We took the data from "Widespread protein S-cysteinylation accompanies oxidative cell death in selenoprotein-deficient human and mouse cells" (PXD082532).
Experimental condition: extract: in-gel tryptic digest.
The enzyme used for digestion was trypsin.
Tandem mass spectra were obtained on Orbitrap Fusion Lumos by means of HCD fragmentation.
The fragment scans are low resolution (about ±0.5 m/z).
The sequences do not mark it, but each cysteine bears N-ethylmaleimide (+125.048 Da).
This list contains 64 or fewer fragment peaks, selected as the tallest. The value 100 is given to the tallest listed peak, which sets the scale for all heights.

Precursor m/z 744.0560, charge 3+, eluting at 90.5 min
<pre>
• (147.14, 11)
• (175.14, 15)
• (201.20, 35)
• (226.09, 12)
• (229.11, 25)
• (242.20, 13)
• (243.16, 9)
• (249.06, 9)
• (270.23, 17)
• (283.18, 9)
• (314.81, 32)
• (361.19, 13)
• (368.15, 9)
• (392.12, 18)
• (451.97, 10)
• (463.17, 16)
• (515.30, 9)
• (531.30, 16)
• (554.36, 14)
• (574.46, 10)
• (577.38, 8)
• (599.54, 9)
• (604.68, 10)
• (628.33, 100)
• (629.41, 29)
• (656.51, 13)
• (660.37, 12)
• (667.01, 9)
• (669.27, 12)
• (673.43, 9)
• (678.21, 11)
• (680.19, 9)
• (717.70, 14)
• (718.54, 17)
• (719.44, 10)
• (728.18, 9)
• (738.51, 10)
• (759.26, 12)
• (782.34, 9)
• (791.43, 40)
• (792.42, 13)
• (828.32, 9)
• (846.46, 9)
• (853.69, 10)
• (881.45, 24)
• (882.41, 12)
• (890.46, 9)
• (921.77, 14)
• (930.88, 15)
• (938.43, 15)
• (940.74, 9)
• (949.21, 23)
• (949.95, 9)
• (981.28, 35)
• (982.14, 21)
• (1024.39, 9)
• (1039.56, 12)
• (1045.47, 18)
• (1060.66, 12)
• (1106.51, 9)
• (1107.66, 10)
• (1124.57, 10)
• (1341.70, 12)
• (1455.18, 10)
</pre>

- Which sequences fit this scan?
  [+42.0106]-VQTERPQPQTLQLDFLM[+15.9949]K, 90%

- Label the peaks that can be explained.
  147.14 -> y1; 242.20 -> a2; 270.23 -> b2; 554.36 -> y4; 604.68 -> b10²⁺; 628.33 -> a5; 656.51 -> b5; 669.27 -> y5; 782.34 -> y6; 881.45 -> b7; 882.41 -> b7 iso1; 930.88 -> y15²⁺; 981.28 -> y16²⁺; 1045.47 -> y17²⁺; 1106.51 -> b9; 1124.57 -> y9

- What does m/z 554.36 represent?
  m/z 554.36 corresponds to y4, i.e. the last 4 residues (FLMK), charge 1+.